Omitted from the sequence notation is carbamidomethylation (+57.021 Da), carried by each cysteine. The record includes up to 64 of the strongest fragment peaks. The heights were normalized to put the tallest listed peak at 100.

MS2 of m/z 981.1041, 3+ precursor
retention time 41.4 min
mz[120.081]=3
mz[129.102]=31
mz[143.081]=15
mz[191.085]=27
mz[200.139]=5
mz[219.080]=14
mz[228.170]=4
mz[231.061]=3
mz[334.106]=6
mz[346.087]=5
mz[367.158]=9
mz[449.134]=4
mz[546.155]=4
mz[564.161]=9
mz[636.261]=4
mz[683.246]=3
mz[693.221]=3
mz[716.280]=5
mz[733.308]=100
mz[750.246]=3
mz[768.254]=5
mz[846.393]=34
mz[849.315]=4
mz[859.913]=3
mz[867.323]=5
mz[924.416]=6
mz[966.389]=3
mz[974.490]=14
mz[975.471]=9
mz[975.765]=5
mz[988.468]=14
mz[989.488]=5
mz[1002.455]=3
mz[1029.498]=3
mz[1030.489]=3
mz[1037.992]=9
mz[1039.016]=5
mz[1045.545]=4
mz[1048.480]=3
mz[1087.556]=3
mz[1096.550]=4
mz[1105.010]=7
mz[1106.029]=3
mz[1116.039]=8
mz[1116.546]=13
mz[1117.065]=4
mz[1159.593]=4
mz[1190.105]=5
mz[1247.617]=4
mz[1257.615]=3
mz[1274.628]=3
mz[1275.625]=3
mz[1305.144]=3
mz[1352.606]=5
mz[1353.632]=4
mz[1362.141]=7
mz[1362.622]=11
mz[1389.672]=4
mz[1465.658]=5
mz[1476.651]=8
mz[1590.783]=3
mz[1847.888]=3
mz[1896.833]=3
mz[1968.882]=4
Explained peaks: 636.26 -> y5 | 733.31 -> y6 | 367.16 -> y6++ | 846.39 -> y7 | 974.49 -> y8 | 1045.55 -> y9 | 1476.65 -> y13 | 924.42 -> y16++ | 988.47 -> y17++ | 1037.99 -> y18++ | 1116.04 -> y20++ | 1362.14 -> y24++ | 219.08 -> b2 | 334.11 -> b3 | 449.13 -> b4 | 564.16 -> b5 | 768.25 -> b7 | 867.32 -> b8 | 966.39 -> b9 | 1465.66 -> b13 | 1048.48 -> b19++ | 1105.01 -> b20++ | 716.28 -> y6-NH3 | 1029.50 -> y18-NH3++ | 546.16 -> b5-H2O | 693.22 -> b6-H2O | 750.25 -> b7-H2O | 849.32 -> b8-H2O | 191.09 -> a2 | 200.14 -> int. AK | 228.17 -> int. VK | 231.06 -> int. DD | 346.09 -> int. DDD | 120.08 -> imm. F | 1116.55 -> y20++ isotope
Peptide matches:
1) SMDDDFGVVKEEISDDNAKLPCFN[Ammonia-loss]GR | fair, 70%
Neutral mass: 2940.290 Da

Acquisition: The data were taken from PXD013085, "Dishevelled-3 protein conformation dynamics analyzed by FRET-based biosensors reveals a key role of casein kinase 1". The sample originates from Homo sapiens. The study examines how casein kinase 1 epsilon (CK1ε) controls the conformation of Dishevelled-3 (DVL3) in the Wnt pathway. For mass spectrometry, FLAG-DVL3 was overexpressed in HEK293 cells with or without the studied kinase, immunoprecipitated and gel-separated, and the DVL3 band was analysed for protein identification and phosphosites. Conditions of this sample: strain: HEK293; material: immunoprecipitated FLAG-DVL3 gel band from cells; genotype: FLAG-DVL3 overexpression; extract: TiO2 phosphopeptide enrichment; method: nanoLC-MS/MS DDA HCD, 65 min gradient. enzyme=trypsin. The peptide ions were fragmented by HCD.